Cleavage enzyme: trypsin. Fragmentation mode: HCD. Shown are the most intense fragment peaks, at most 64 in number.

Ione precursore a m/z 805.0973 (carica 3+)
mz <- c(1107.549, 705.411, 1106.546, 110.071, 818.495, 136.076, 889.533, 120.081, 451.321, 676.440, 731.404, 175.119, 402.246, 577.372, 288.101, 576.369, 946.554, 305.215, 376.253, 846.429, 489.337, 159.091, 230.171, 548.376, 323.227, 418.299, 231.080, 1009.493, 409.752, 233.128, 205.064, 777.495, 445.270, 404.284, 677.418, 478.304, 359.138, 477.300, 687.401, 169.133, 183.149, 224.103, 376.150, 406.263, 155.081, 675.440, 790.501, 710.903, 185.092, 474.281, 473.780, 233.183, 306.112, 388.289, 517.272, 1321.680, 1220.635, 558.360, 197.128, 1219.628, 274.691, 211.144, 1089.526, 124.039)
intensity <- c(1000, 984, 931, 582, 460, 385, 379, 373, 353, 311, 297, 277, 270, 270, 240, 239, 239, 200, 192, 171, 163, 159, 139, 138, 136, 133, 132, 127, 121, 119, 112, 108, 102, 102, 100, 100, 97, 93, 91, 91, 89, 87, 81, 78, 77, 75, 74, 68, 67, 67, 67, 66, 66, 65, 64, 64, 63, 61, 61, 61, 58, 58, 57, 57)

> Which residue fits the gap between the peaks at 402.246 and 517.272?
The difference is 115.026, which corresponds to aspartate (D), residue mass 115.027.

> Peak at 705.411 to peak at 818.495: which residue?
Spacing 113.084 -> leucine or isoleucine (L/I), residue mass 113.084.

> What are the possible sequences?
- (tmtpro)-ALSEIAGM(ox)TLPYDTLDQVR - 90%

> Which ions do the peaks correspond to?
ion	m/z
y1	175.119
y3	402.246
y4	517.272
y6	731.404
y7	846.429
y8	1009.493
y9	1106.546
y10	1219.628
b1	376.253
b2	489.337
b3	576.369
b4	705.411
b5	818.495
b6	889.533
b7	946.554
y9-NH3	1089.526
b3-H2O	558.360
b4-H2O	687.401
a3	548.376
a4	677.418
a5	790.501
int(LP-CO)	183.149
int(GM(ox))	205.064
int(LP)	211.144
int(GM(ox)T-H2O)	288.101
int(GM(ox)T)	306.112
int(PYD)	376.150
imm. Y	136.076
whole tag	305.215
y9 13C	1107.549
y10 13C	1220.635

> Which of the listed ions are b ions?
b1, b2, b3, b4, b5, b6 and b7.

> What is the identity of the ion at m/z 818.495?
The ion b5 accounts for m/z 818.495: the first 5 residues (ALSEI), charge 1+.